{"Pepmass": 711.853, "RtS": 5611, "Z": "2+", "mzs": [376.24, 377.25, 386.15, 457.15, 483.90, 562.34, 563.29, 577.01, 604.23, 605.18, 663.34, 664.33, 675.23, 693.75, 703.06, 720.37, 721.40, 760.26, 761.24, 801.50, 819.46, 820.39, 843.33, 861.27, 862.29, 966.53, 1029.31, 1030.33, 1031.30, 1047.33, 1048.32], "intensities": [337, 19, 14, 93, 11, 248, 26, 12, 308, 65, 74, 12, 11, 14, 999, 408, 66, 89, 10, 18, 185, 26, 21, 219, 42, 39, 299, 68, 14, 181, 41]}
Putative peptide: [Acetyl]-C[Nethylmaleimide]DAFVGTWK[TMT6plex] (firm)
Molecular formula: C63[13C]4H96N13[15N]O18S
Calculated mass: 1421.6852 Da
Precursor neutral mass: 1421.691 Da
Order not shown by the fragments: C1-A3
Identified fragments:
y_1: 376.24
y_1+i: 377.25
b_3: 457.15
y_2: 562.34
y_2+i: 563.29
b_4: 604.23
b_4+i: 605.18
y_3: 663.34
y_3+i: 664.33
parent-H2O(2+): 703.06
y_4: 720.37
y_4+i: 721.40
b_6: 760.26
b_6+i: 761.24
y_5-H2O: 801.50
y_5: 819.46
y_5+i: 820.39
b_7-H2O: 843.33
b_7: 861.27
b_7+i: 862.29
y_6: 966.53
b_8-H2O: 1029.31
b_8-H2O+i: 1030.33
b_8: 1047.33
b_8+i: 1048.32

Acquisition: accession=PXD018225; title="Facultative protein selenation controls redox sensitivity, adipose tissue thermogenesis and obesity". Organism(s): Mus musculus. Proteolysis: trypsin. The instrument was LTQ Orbitrap Velos, and the fragmentation method was CID. Fragments were measured at unit resolution, so match them within 0.5 m/z.